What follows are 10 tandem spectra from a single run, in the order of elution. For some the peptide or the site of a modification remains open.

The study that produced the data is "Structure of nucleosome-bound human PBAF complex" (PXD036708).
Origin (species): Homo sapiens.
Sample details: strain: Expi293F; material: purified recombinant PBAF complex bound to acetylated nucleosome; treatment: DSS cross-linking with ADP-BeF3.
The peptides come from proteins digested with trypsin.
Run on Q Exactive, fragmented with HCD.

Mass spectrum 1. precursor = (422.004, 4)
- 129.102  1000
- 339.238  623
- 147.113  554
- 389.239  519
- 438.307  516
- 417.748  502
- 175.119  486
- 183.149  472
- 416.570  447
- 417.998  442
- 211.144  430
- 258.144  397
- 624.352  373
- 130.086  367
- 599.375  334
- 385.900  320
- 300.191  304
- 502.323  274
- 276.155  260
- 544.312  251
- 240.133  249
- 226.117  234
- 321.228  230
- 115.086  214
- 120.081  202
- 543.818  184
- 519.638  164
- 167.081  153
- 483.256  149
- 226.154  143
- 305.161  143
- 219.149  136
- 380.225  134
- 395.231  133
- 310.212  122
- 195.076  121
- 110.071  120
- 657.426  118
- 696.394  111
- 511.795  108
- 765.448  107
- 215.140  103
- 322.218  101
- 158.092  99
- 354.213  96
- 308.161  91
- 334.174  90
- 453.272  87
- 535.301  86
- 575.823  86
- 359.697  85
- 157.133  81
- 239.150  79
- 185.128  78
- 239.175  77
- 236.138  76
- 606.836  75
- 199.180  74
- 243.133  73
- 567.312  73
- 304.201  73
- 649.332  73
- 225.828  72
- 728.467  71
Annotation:
147.113  y1 +K
276.155  y2 +E
389.239  y3 +L
502.323  y4 +L
599.375  y5 +P
300.191  y5++
765.448  y7 +PS[Dehydrated]
511.795  y9++ +KE
575.823  y10++ +Q
624.352  y11++ +P
416.570  y11+++
519.638  y14+++ +PIV
226.154  b2 +KP
339.238  b3 +I
438.307  b4 +V
543.818  b10++
395.231  b11+++ +P
129.102  y1-H2O
130.086  y1-NH3
258.144  y2-H2O
567.312  y10-NH3++
321.228  b3-H2O
211.144  b4-NH3++
535.301  b10-NH3++
417.748  precursor-NH3++++
167.081  internal-PS[Dehydrated]
215.140  internal-LE-CO
226.117  internal-PQ
243.133  internal-LE
310.212  internal-PIV
354.213  internal-PQK
453.272  internal-PLLE
483.256  internal-PQKE
649.332  internal-PQKEPS[Dehydrated]
417.998  precursor-NH3++++ 13C
ID: KPIVPQKEPS[Dehydrated]PLLEK
Probability correct: 65%
Other candidates: KPIVPQKE[Dehydrated]PSPLLEK (confidence 20%)
Source protein: Protein polybromo-1 (PBRM1, Q86U86)

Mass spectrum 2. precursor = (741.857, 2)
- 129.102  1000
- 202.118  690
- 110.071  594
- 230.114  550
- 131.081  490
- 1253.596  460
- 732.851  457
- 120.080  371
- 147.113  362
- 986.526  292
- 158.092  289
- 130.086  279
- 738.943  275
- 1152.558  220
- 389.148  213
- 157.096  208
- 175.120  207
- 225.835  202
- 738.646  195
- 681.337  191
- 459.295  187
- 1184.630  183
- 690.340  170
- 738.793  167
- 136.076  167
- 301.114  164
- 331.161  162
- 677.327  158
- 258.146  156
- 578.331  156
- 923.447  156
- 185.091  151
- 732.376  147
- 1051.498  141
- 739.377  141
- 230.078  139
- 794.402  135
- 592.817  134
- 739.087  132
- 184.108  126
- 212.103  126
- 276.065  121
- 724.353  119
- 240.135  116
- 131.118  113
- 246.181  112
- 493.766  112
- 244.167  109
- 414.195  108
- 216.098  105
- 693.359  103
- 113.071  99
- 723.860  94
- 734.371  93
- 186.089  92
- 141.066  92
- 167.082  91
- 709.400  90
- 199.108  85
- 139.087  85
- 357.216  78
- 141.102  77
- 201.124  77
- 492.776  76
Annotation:
147.113  y1 +K
246.181  y2 +V
578.331  y5 +GFQ
693.359  y6 +D
794.402  y7 +T
923.447  y8 +E
1051.498  y9 +Q
1152.558  y10 +T
1253.596  y11 +T
230.114  b2 +[Carbamidomethyl]-TA
331.161  b3 +T
129.102  y1-H2O
130.086  y1-NH3
357.216  y3-NH3
212.103  b2-H2O
414.195  b4-H2O
131.081  a1
202.118  a2
732.851  precursor-H2O++
120.080  immonium F
ID: [Carbamidomethyl]-TATTQETDGFQVK
Probability correct: 65%
Other candidates: none

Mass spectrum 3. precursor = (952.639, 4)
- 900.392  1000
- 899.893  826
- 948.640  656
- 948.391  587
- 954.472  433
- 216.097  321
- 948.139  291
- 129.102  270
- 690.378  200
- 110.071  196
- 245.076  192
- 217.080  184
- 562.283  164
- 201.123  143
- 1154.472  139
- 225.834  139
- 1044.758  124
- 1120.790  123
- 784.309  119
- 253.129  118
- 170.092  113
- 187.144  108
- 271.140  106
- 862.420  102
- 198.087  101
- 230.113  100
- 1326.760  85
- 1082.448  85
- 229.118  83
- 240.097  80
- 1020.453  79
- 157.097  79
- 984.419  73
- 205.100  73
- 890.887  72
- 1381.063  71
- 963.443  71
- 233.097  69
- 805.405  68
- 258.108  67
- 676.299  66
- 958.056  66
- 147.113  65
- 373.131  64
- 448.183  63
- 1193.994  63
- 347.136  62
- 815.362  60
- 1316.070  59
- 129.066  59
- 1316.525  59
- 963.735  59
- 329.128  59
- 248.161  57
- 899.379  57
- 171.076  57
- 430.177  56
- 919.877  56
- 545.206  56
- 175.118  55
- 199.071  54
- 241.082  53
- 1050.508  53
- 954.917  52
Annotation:
147.113  y1 +K
248.161  y2 +T
562.283  y5 +GEQ
690.378  y6 +K
805.405  y7 +N[Deamidated]
862.420  y8 +G
1050.508  y10 +ST
890.887  y16++
1020.453  y19++ +TTG
1193.994  y22++ +SME
1044.758  y28+++
1082.448  y29+++ +L
1120.790  y30+++ +D
1154.472  y31+++ +T
216.097  b3 +GGT
347.136  b4 +M
448.183  b5 +T
676.299  b7 +DL
129.102  y1-H2O
198.087  b3-H2O
329.128  b4-H2O
430.177  b5-H2O
545.206  b6-H2O
948.139  precursor-H2O++++
948.391  precursor-NH3++++
948.640  precursor-NH3++++ 13C
ID: GGTMTDLDEQEDESMETTGKDEDENSTGN[Deamidated]KGEQTK
Probability correct: 90%
Other candidates: none
Calculated mass: 3806.5378 Da | Source protein: SWI/SNF complex subunit SMARCC2 (SMARCC2, Q8TAQ2)

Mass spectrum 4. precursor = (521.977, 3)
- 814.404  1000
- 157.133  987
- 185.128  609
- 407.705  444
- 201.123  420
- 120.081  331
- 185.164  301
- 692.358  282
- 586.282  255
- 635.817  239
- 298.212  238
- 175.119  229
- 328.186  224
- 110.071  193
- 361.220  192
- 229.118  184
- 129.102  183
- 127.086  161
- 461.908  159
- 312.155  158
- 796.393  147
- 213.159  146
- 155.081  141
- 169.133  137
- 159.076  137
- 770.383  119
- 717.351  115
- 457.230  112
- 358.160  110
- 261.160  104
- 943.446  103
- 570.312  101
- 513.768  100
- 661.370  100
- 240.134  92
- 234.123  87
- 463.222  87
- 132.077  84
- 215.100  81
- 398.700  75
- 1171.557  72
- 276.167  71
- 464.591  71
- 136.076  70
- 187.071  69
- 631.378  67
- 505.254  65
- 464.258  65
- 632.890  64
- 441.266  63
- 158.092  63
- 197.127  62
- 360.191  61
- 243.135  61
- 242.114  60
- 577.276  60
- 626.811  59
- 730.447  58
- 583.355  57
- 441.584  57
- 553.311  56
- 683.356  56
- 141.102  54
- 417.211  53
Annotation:
175.119  y1 +R
276.167  y2 +T
631.378  y5 +LLE
730.447  y6 +V
583.355  y9++ +LHK[Carbamidomethyl]
632.890  y10++ +V
187.071  b2 +DA
158.092  y1-NH3
159.076  a2
110.071  immonium H
ID: DALVLHK[Carbamidomethyl]VLLETR
Probability correct: 25%
Other candidates: DALVLH[Carbamidomethyl]KVLLETR (confidence 15%)

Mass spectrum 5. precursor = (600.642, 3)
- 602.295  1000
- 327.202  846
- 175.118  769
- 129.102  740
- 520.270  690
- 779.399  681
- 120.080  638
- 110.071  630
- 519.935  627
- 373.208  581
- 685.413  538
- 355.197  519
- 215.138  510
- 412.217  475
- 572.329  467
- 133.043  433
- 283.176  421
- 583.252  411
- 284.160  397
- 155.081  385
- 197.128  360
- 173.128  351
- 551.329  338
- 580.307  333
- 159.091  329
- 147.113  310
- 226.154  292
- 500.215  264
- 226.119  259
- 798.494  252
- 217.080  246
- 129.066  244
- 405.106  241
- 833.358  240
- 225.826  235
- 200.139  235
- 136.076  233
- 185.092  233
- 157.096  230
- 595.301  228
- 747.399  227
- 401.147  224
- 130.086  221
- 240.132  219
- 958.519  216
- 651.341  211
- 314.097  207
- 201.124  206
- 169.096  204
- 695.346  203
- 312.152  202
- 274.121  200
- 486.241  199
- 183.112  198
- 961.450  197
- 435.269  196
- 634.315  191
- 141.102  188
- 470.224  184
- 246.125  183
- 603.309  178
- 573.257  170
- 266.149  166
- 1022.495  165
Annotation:
175.118  y1 +R
603.309  y5
833.358  y7 +DD
961.450  y8 +K
779.399  y13++
519.935  y13+++
215.138  a2
159.091  immonium W
520.270  y13+++ 13C
ID: ELPSWIIKDDAEVER
Probability correct: 75%
Other candidates: none

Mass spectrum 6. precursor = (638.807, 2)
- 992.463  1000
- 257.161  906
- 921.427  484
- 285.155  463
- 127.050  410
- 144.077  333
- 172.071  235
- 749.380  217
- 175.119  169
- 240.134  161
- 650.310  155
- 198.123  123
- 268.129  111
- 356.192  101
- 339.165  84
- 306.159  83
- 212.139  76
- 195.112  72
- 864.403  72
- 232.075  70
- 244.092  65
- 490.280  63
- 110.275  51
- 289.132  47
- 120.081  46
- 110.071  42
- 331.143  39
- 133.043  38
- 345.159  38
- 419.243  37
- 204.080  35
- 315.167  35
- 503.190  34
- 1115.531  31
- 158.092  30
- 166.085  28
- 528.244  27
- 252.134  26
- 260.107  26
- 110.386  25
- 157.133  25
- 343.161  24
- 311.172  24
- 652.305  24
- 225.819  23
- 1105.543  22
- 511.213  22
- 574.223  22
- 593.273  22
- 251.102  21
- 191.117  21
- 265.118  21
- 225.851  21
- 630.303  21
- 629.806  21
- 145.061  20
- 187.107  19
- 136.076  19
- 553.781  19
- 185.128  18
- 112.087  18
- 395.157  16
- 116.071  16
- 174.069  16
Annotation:
175.119  y1 +R
306.159  y2 +M
419.243  y3 +I
490.280  y4 +A
650.310  y5 +C[Carbamidomethyl]
749.380  y6 +V
864.403  y7 +D
921.427  y8 +G
992.463  y9 +A
1105.543  y10 +L
172.071  b1 +[Carbamidomethyl]-N
285.155  b2 +L
356.192  b3 +A
528.244  b5 +GD
158.092  y1-NH3
289.132  y2-NH3
268.129  b2-NH3
339.165  b3-NH3
511.213  b5-NH3
144.077  a1
257.161  a2
629.806  precursor-H2O++
630.303  precursor-NH3++
157.133  internal-LA-CO
185.128  internal-LA
204.080  internal-C[Carbamidomethyl]A-CO
232.075  internal-C[Carbamidomethyl]A
244.092  internal-AGD
260.107  internal-VC[Carbamidomethyl]
331.143  internal-VC[Carbamidomethyl]A
343.161  internal-AGDV
345.159  internal-C[Carbamidomethyl]AI
112.087  immonium R-NH3
133.043  immonium C(cam)
ID: [Carbamidomethyl]-NLAGDVC[Carbamidomethyl]AIMR
Probability correct: 75%
Other candidates: none

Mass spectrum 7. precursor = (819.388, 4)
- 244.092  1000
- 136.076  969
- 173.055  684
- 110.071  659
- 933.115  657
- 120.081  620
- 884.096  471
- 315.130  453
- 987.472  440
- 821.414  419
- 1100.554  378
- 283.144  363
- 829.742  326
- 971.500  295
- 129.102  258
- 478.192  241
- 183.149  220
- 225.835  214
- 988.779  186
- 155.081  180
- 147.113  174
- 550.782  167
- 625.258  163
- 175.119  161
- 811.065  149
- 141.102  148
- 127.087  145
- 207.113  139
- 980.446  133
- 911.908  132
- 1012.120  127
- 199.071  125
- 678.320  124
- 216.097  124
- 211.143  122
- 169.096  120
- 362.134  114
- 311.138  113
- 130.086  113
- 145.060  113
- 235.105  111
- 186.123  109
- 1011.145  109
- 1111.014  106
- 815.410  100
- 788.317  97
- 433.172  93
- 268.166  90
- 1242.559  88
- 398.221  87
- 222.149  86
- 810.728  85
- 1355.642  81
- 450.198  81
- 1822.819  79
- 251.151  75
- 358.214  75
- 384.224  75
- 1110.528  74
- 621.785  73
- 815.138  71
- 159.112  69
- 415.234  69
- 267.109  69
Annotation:
147.113  y1 +K
971.500  y7
1100.554  y8 +E
550.782  y8++
1822.819  y14
911.908  y14++
980.446  y15++ +H
1110.528  y17++ +FI
810.728  y19+++ +PI
829.742  y20+++ +G
884.096  y21+++ +Y
933.115  y22+++ +F
987.472  y23+++ +Y
1011.145  y24+++ +A
173.055  b2 +DG
244.092  b3 +A
315.130  b4 +A
478.192  b5 +Y
625.258  b6 +F
788.317  b7 +Y
129.102  y1-H2O
130.086  y1-NH3
1242.559  b22-H2O++
145.060  a2
216.097  a3
450.198  a5
815.138  precursor-NH3++++
127.087  internal-GP-CO
155.081  internal-GP
183.149  internal-PI-CO
207.113  internal-AY-CO
211.143  internal-PI
235.105  internal-AY
251.151  internal-IH
267.109  internal-EH
268.166  internal-GPI
283.144  internal-YF-CO
311.138  internal-YF
358.214  internal-PIF
384.224  internal-PTK[Carbamidomethyl]
398.221  internal-FIH
415.234  internal-GPIF
110.071  immonium H
120.081  immonium F
136.076  immonium Y
811.065  y19+++ 13C
ID: DGAAYFYGPIFIHPEETEHEPTK[Carbamidomethyl]MFYK
Probability correct: 25%
Other candidates: DGAAYFYGPIFIHPEETEHEPTKM[Carbamidomethyl]FYK (confidence 10%)

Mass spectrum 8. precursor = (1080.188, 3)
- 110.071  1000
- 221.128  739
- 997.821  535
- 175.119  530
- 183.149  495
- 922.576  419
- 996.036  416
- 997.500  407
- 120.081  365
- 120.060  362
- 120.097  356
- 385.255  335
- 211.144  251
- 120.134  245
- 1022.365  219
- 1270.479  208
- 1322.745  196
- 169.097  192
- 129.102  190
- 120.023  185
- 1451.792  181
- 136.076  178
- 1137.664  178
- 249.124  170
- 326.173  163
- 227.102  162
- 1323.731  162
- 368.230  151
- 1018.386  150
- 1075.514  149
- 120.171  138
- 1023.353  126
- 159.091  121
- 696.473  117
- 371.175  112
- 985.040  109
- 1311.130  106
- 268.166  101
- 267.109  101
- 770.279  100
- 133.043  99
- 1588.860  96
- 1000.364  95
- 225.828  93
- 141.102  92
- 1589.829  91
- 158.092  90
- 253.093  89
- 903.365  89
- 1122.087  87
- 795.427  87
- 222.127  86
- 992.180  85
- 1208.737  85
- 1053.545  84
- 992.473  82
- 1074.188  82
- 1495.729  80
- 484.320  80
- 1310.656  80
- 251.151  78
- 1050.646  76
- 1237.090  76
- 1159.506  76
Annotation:
175.119  y1 +R
385.255  y3 +PI
484.320  y4 +V
696.473  y6 +VL
922.576  y8 +PE
1050.646  y9 +Q
1137.664  y10 +S
1322.745  y12 +NA
1451.792  y13 +E
1588.860  y14 +H
985.040  y18++
1053.545  y19++ +D[Cation:Na]
1122.087  y20++ +H
1237.090  y22++ +DD
1310.656  y23++ +F
1495.729  y26++ +PLC[Carbamidomethyl]
249.124  b2 +TF
1270.479  b10
158.092  y1-NH3
368.230  y3-NH3
221.128  a2
1074.188  precursor-H2O+++
141.102  internal-PA-CO
169.097  internal-PA
183.149  internal-PL-CO
211.144  internal-PL
227.102  internal-PE
251.151  internal-IH
253.093  internal-DH
267.109  internal-HE
268.166  internal-PAV
326.173  internal-PEV
371.175  internal-PLC[Carbamidomethyl]
110.071  immonium H
120.081  immonium F
133.043  immonium C(cam)
ID: TFPLC[Carbamidomethyl]FDDHDPAVIHENASQPEVLVPIR and a sodium ion in place of a proton (+21.982 Da), position not fixed by the fragments
Probability correct: 90%
Other candidates: none
Source protein: SWI/SNF-related matrix-associated actin-dependent regulator of chromatin subfamily B member 1 (SMARCB1, Q12824)

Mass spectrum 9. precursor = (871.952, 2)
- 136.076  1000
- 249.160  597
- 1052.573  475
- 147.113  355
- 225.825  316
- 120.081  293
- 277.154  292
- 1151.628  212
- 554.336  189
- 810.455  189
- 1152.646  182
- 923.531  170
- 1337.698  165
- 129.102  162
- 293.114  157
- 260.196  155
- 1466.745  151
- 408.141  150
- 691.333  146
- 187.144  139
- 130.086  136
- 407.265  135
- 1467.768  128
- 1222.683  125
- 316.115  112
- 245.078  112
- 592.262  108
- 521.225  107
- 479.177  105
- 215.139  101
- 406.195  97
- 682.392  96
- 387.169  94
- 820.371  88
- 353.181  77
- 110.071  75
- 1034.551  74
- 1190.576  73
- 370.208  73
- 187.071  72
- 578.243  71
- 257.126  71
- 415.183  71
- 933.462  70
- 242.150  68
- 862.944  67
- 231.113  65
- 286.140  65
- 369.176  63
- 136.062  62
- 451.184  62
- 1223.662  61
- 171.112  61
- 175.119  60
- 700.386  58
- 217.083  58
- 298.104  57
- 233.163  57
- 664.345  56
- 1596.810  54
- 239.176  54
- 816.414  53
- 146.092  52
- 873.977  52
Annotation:
147.113  y1 +K
260.196  y2 +I
407.265  y3 +F
554.336  y4 +F
682.392  y5 +Q
810.455  y6 +Q
923.531  y7 +L
1052.573  y8 +E
1151.628  y9 +V
1222.683  y10 +A
1337.698  y11 +D
1466.745  y12 +E
277.154  b2 +IY
406.195  b3 +E
521.225  b4 +D
592.262  b5 +A
691.333  b6 +V
820.371  b7 +E
933.462  b8 +L
1596.810  b13
129.102  y1-H2O
130.086  y1-NH3
1034.551  y8-H2O
249.160  a2
862.944  precursor-H2O++
171.112  internal-AV
187.071  internal-DA
217.083  internal-ED-CO
242.150  internal-LQ
245.078  internal-ED
257.126  internal-QQ
286.140  internal-DAV
293.114  internal-YE
298.104  internal-EDA-H2O
316.115  internal-EDA
370.208  internal-LQQ
408.141  internal-YED
415.183  internal-EDAV
479.177  internal-YEDA
120.081  immonium F
136.076  immonium Y
ID: IYEDAVELQQFFIK
Probability correct: 99%
Other candidates: none
Calculated mass: 1741.8927 Da | Source protein: Protein polybromo-1 (PBRM1, Q86U86) | Peptide ends: one end was not made by the enzyme

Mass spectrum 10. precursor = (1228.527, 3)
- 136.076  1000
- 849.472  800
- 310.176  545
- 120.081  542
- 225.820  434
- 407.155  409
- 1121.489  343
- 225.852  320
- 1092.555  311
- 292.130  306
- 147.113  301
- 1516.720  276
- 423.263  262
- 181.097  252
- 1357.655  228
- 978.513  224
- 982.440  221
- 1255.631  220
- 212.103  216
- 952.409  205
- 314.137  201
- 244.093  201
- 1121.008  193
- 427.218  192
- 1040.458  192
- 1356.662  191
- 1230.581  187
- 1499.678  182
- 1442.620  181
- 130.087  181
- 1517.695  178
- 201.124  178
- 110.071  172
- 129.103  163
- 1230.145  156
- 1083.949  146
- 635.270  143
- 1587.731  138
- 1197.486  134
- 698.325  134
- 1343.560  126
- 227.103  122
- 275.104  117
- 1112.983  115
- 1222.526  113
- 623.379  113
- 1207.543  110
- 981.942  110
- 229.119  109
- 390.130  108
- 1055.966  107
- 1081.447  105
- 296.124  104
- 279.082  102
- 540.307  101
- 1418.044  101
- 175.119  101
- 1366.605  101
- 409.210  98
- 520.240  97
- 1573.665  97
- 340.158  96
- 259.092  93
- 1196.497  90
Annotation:
147.113  y1 +K
310.176  y2 +Y
423.263  y3 +I
623.379  y5 +SL
849.472  y7 +PE
978.513  y8 +E
1092.555  y9 +N
1255.631  y10 +Y
1356.662  y11 +T
1516.720  y12 +C[Carbamidomethyl]
1587.731  y13 +A
981.942  y16++ +FNN
1121.008  y18++ +MM[Oxidation]
292.130  b2 +YQ
407.155  b3 +D
520.240  b4 +I
635.270  b5 +D
952.409  b8 +SMV
1081.447  b9 +E
1196.497  b10 +D
1343.560  b11 +F
1442.620  b12 +V
1573.665  b13 +M
129.103  y1-H2O
130.087  y1-NH3
1499.678  y12-NH3
275.104  b2-NH3
390.130  b3-NH3
1222.526  precursor-NH3+++
201.124  internal-SL
227.103  internal-EP
229.119  internal-DI
244.093  internal-QD
279.082  internal-MM[Oxidation]
296.124  internal-PES-H2O
314.137  internal-PES
427.218  internal-PESL
540.307  internal-PESLI
120.081  immonium F
136.076  immonium Y
982.440  y16++ 13C
1357.655  y11 13C
ID: YQDIDSMVEDFVMM[Oxidation]FNNAC[Carbamidomethyl]TYNEPESLIYK selected as M+1
Probability correct: 85%
Other candidates: YQDIDSMVEDFVM[Oxidation]MFNNAC[Carbamidomethyl]TYNEPESLIYK selected as M+1 (confidence 15%)
Calculated mass: 3681.5660 Da | Source protein: Protein polybromo-1 (PBRM1, Q86U86)